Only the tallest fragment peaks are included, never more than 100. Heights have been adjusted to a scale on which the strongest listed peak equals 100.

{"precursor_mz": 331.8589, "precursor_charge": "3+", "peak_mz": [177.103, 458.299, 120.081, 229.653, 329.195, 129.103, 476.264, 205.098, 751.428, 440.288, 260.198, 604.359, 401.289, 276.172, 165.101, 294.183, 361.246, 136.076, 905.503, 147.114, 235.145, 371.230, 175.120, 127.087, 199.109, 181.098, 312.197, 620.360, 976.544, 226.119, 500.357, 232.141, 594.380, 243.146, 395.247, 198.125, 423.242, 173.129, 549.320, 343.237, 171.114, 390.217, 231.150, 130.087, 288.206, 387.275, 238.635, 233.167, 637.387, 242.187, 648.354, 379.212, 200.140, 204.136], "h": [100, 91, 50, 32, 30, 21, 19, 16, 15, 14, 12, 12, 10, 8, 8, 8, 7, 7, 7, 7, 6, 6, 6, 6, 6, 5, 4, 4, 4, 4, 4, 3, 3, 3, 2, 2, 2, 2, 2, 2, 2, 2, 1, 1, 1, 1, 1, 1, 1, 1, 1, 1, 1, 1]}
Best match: AK[Carbamyl]FKFPGR
Probability correct: 45%
Not ruled out: [Carbamyl]-AKFKFPGR, 40%
Too few site-determining ions to place the modification firmly.
Identified fragments, taking the likeliest candidate: 175.120 (y1+ +R) | 232.141 (y2+ +G) | 329.195 (y3+ +P) | 165.101 (y3++) | 476.264 (y4+ +F) | 238.635 (y4++) | 604.359 (y5+ +K) | 751.428 (y6+ +F) | 243.146 (b2+ +AK[Carbamyl]) | 390.217 (b3+ +F) | 905.503 (y7-NH3+) | 226.119 (b2-NH3+) | 648.354 (b5-NH3+) | 423.242 (FKF internal) | 120.081 (immonium F)

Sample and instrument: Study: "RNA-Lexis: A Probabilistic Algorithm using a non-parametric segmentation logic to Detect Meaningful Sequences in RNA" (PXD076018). The sample material stems from Homo sapiens. enzyme=trypsin. What were the spectra measured on? Orbitrap Exploris 480. Fragment peaks have been charge-reduced to 1+ wherever their charge could be determined.